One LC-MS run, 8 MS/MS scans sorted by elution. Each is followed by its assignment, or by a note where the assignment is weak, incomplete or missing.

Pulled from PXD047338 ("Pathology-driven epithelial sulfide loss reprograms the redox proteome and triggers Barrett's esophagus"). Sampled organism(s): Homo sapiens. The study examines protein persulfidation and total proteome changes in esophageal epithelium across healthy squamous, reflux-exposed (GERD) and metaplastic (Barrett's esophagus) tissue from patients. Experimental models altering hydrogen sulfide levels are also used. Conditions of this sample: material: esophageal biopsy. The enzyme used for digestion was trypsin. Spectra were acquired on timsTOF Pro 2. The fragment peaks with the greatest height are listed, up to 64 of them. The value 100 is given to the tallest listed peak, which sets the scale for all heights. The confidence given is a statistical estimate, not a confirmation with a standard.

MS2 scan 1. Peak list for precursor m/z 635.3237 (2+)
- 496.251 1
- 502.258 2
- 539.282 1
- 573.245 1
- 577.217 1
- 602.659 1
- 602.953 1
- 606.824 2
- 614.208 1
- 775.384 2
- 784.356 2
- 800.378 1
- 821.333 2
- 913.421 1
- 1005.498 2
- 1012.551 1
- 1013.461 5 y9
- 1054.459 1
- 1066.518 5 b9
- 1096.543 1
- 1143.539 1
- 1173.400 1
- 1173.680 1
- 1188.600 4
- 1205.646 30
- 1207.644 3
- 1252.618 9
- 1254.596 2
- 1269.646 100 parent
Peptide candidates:
#1 KKFM[+15.9949]GTELN[+0.9840]GK, probability 0.30
Measured neutral mass: 1268.633 Da

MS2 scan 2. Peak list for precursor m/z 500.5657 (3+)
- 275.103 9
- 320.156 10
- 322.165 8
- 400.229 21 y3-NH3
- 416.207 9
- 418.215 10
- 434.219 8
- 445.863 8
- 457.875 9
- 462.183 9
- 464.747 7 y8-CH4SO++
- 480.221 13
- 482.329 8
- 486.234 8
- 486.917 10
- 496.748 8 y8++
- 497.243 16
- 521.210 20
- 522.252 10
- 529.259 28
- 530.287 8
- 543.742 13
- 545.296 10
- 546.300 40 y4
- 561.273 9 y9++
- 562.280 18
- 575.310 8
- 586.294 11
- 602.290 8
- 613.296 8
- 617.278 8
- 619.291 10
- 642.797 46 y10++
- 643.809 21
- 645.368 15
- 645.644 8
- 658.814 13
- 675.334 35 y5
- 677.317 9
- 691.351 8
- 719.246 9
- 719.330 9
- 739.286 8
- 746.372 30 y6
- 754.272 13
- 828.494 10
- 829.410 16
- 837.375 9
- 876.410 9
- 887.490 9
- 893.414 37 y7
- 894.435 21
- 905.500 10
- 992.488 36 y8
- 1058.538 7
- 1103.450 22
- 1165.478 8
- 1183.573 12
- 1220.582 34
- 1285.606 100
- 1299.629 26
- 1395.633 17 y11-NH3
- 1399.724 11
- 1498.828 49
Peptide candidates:
#1 SQYEVM[+15.9949]AEQ[+0.9840]NRK, probability 0.65
#2 SQYEVM[+15.9949]AEQN[+0.9840]RK, probability 0.35
These differ only in where the modification sits.
Protein's organism: Homo sapiens; Measured neutral mass: 1498.675 Da

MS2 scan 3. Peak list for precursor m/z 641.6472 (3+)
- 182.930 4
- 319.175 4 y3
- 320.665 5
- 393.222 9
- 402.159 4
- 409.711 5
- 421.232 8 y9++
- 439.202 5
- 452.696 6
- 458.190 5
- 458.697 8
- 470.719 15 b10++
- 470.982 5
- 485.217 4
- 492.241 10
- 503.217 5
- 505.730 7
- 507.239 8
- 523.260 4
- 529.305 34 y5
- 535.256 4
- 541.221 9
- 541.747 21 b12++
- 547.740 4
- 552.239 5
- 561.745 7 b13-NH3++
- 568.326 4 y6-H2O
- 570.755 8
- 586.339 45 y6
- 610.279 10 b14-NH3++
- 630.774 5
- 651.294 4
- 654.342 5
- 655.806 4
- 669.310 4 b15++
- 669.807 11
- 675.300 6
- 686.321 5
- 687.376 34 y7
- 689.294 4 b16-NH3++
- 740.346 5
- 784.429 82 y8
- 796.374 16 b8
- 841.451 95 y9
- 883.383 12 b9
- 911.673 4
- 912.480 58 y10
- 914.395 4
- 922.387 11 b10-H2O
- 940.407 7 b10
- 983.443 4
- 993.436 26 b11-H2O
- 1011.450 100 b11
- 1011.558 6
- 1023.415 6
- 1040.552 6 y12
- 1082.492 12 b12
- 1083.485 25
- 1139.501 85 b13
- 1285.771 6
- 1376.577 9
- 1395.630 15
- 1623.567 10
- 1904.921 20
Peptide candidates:
#1 GERGPP[+15.9949]GESGAAGPTGPIGSR, probability 0.70
Measured neutral mass: 1921.920 Da

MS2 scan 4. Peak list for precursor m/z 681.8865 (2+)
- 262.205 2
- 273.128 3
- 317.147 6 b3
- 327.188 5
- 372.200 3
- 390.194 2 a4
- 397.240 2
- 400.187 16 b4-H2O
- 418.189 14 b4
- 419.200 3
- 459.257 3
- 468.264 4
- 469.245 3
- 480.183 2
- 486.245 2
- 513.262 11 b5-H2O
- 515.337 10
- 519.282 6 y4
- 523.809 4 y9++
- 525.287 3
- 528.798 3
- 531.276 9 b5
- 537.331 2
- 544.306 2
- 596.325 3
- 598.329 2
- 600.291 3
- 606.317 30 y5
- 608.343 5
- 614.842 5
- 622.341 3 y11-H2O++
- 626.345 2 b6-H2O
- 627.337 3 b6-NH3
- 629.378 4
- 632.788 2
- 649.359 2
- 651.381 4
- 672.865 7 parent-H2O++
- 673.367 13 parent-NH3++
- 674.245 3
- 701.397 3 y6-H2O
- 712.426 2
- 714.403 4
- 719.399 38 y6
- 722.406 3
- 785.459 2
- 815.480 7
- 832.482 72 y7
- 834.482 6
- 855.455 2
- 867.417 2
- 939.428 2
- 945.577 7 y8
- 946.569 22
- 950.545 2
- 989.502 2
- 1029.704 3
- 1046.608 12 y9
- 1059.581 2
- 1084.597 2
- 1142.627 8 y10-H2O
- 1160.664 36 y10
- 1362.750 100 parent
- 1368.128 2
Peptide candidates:
#1 TTNTILLSSEKR, probability 0.99
Backbone bonds with an ion: 7 of 11; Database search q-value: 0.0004; Protein's organism: Homo sapiens; Measured neutral mass: 1361.758 Da

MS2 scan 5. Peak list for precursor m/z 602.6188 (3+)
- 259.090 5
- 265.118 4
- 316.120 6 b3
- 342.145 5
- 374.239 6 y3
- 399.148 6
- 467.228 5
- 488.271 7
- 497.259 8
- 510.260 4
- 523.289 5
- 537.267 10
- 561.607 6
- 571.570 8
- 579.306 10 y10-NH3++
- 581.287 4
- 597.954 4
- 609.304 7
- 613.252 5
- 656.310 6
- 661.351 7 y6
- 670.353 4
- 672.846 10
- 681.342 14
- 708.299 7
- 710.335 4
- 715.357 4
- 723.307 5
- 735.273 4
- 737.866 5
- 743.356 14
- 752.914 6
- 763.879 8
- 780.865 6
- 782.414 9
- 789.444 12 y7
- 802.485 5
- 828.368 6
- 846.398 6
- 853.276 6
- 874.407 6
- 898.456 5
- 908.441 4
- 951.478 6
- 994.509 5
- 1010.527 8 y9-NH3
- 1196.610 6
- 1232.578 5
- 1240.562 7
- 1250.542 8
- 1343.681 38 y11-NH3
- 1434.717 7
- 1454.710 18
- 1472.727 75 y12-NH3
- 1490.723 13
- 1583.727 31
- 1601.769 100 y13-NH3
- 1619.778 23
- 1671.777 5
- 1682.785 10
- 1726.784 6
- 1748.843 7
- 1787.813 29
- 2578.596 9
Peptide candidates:
#1 DAEEWFHTKSAELNK selected as M+1, probability 0.50
Measured neutral mass: 1804.835 Da (M+1 peak)

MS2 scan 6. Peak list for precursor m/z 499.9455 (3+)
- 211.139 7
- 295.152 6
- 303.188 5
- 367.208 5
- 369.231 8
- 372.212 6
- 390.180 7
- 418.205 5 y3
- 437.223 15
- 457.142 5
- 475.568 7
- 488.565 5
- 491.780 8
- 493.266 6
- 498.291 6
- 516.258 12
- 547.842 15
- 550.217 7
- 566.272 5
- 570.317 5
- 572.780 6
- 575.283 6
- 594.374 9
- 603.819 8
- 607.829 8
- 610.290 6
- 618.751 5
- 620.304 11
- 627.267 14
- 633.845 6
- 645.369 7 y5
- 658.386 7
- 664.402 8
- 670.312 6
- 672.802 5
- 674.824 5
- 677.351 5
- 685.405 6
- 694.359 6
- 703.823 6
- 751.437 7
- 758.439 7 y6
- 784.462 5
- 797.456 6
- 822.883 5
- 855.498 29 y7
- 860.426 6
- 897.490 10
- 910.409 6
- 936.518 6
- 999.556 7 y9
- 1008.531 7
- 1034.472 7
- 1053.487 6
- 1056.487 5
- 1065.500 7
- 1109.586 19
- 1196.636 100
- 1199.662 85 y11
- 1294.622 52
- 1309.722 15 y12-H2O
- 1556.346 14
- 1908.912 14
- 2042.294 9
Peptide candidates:
#1 GIQSLGSPIKVNQ[+0.9840]R, probability 0.30
#2 GIQSLGSPIKVN[+0.9840]QR, probability 0.15
These differ only in where the modification sits.
Measured neutral mass: 1496.815 Da

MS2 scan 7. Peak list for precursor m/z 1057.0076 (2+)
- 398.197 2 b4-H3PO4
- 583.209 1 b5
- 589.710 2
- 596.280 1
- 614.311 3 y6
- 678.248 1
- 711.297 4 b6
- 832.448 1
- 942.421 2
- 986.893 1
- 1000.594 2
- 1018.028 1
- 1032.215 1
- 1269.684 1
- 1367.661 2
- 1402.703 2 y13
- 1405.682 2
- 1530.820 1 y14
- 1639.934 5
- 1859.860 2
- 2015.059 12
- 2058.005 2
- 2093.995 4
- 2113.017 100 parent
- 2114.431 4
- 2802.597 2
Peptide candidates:
#1 S[+79.9663]NTISKPYISNTLPSDAPK, probability 0.45
#2 SNT[+79.9663]ISKPYISNTLPSDAPK, probability 0.05
#3 SNTIS[+79.9663]KPYISNTLPSDAPK, probability 0.05
These differ only in where the modification sits.
Measured neutral mass: 2112.001 Da

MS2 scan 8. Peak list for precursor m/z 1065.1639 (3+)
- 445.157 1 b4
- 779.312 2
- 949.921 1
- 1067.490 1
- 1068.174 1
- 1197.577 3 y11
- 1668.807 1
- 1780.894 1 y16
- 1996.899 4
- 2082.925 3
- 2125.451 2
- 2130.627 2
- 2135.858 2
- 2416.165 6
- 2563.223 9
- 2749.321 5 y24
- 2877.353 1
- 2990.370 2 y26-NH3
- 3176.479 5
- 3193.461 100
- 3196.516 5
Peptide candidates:
#1 DAEEWFHT[-18.0106]KSAELNKEVSTNTAM[+15.9949]IQTSK, probability 0.15
#2 DAEEWFHTKS[-18.0106]AELNKEVSTNTAM[+15.9949]IQTSK, probability 0.10
#3 DAEEWFHTKSAE[-18.0106]LNKEVSTNTAM[+15.9949]IQTSK, probability 0.10
These differ only in where the modification sits.
Measured neutral mass: 3192.470 Da